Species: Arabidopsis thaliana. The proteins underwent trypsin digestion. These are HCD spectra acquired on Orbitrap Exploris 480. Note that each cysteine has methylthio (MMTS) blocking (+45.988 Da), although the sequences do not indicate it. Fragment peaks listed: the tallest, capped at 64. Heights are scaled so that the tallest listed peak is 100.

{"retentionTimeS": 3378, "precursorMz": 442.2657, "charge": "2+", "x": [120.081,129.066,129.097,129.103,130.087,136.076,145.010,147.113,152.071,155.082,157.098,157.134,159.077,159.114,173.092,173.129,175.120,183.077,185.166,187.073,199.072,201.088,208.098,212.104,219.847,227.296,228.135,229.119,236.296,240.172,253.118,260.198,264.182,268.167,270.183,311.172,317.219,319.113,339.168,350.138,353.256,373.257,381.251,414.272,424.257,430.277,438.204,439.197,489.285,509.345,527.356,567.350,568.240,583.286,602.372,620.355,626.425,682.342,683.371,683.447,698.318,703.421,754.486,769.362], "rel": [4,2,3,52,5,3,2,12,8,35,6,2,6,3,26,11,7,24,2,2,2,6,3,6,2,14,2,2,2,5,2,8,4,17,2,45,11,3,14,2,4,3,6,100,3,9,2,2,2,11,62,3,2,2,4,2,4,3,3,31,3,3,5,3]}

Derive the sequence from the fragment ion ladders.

Precursor neutral mass is 882.517 Da (m/z 442.2657, charge state 2+).

y ions: C-terminus first, starting mass water plus a proton (19.018):
y1 147.113: +128.095 = K
y2 260.198: +113.085 = L/I
y3 317.219: +57.021 = G
y4 414.272: +97.053 = P
y5 527.356: +113.084 = L/I
y6 626.425: +99.069 = V
y7 683.447: +57.022 = G
y8 754.486: +71.039 = A
From: last y ion; to: whole peptide (MH+); difference: 129.04 = E

The match is EAGVLPGIK (calculated mass 882.517 Da). The ladders do not distinguish L from I.

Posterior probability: 99%
Matched peaks:
mz,ion
129.066,int(AG)
129.103,y1-H2O
130.087,y1-NH3
147.113,y1
155.082,int(PG)
157.098,int(GV)
173.092,a2
183.077,b2-H2O
201.088,b2
228.135,int(AGV)
260.198,y2
264.182,y5²⁺
268.167,int(LPG)
270.183,int(GVL)
317.219,y3
339.168,b4-H2O
381.251,int(LPGI)
414.272,y4
527.356,y5
626.425,y6
683.447,y7
754.486,y8